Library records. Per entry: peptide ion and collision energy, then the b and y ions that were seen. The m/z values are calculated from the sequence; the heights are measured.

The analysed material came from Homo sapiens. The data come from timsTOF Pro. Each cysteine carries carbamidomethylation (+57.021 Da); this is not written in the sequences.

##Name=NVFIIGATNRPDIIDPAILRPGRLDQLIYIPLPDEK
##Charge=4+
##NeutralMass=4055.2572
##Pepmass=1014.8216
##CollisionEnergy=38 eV
  276.155 | 59 (y2)
  361.187 | 100 (b3)
  474.271 | 41 (b4)
  488.235 | 17 (y4)
  706.388 | 98 (b13^2)
  1095.623 | 54 (b20^2)
  1328.746 | 43 (y11)
  1639.880 | 43 (b15)

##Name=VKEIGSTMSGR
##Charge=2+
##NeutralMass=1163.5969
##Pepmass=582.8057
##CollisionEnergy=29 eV
  228.171 | 77 (b2)
  357.213 | 40 (b3)
  470.297 | 66 (b4)
  638.293 | 25 (y6)
  695.314 | 88 (y7)
  808.398 | 58 (y8)
  937.441 | 100 (y9)
  1065.536 | 10 (y10)

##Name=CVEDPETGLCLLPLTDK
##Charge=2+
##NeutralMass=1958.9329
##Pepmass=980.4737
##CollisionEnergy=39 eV
  363.187 | 84 (y3)
  504.176 | 56 (b4)
  573.324 | 71 (y5)
  686.408 | 60 (y6)
  730.271 | 100 (b6)
  1001.424 | 15 (b9)
  1072.607 | 37 (y9)
  1230.676 | 15 (y11)
  1274.539 | 37 (b11)
  1359.719 | 31 (y12)
  1387.623 | 34 (b12)
  1456.772 | 18 (y13)
  1571.799 | 40 (y14)
  1597.760 | 29 (b14)

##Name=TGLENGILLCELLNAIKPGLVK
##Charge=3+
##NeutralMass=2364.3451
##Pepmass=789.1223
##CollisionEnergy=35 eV
  513.340 | 66 (y5)
  515.246 | 50 (b5)
  641.434 | 41 (y6)
  647.908 | 59 (y12^2)
  727.924 | 100 (y13^2)
  784.466 | 79 (y14^2)
  841.008 | 59 (y15^2)
  939.599 | 13 (y9)
  983.082 | 93 (y18^2)
  1047.603 | 63 (y19^2)
  1294.809 | 76 (y12)